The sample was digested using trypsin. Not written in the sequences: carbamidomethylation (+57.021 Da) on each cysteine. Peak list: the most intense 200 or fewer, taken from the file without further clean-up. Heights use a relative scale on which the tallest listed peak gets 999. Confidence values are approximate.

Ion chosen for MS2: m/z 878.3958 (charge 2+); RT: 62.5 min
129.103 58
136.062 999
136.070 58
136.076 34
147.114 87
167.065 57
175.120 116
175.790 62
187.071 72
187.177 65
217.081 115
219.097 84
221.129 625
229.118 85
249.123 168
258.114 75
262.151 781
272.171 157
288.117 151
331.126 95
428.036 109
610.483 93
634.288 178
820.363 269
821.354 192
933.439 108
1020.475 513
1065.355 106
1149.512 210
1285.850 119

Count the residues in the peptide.
Peptide length = 16 residues.

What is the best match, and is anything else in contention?
TFTDAAESIGEAWDSR
How sure: 99%
Other possibilities: -

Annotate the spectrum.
{"175.120": "y1", "187.071": "internal-DA", "217.081": "internal-TD", "221.129": "a2", "249.123": "b2", "262.151": "y2", "288.117": "internal-TDA", "634.288": "y5", "820.363": "y7", "933.439": "y8", "1020.475": "y9", "1149.512": "y10"}

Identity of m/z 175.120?
The ion y1 gives the peak at m/z 175.120; it corresponds to the last residue (R), charge 1+.